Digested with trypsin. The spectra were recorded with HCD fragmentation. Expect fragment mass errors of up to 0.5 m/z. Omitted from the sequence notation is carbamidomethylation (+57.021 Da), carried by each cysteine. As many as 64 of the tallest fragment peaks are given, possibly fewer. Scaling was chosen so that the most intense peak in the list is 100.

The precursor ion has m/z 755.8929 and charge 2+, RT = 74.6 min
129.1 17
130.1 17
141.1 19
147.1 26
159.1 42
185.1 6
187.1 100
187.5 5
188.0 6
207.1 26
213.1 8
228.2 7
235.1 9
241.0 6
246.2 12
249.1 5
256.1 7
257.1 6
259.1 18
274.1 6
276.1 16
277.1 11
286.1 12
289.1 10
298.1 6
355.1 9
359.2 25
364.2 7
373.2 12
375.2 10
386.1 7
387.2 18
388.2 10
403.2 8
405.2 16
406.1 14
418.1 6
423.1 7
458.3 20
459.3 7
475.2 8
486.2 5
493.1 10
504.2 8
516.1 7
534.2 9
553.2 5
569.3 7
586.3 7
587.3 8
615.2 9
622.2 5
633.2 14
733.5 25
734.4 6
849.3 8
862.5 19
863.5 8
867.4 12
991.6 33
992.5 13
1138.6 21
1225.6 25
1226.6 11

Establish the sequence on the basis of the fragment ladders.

From precursor m/z 755.8929 and charge 2+, the neutral mass comes to 1509.771 Da.

The y-ion series, read from the C-terminus, with a start of 19.018 (water plus a proton):
y1 147.1: +128.1 = K/Q
y2 246.2: +99.1 = V
y3 359.2: +113.0 = L/I
y4 458.3: +99.1 = V
y5 586.3: +128.0 = K/Q
y6 733.5: +147.2 = F
y7 862.5: +129.0 = E
y8 991.6: +129.1 = E
y9 1138.6: +147.0 = F
y10 1225.6: +87.0 = S
Delta (MH+ - last y): 285.2 = perhaps E + R, or V + W (order unknown)

b ladder, starting at 1.007 for a proton, read from the N-terminus:
b(n) 187.1: +186.1 = perhaps W, or A + D, or E + G, or S + V (order unknown)
b(n) 286.1: +99.0 = V
b(n) 373.2: +87.1 = S

That gives [186.1 Da]VSFEEF(K/Q)VLV(K/Q); these steps do not settle the rest. Each L may be isoleucine.

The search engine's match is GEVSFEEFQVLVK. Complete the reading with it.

- GE: calculated 186.064, observed 186.1
Whole peptide: calculated 1509.772 Da, measured 1509.771.

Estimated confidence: very strong
Matched peaks: 147.1 is y1, 246.2 is y2, 359.2 is y3, 458.3 is y4, 586.3 is y5, 733.5 is y6, 862.5 is y7, 991.6 is y8, 1138.6 is y9, 1225.6 is y10, 187.1 is b2, 286.1 is b3, 373.2 is b4, 129.1 is y1-H2O, 130.1 is y1-NH3, 228.2 is y2-H2O, 569.3 is y5-NH3, 355.1 is b4-H2O, 159.1 is a2, 459.3 is y4 iso1, 734.4 is y6 iso1, 863.5 is y7 iso1, 992.5 is y8 iso1, 1226.6 is y10 iso1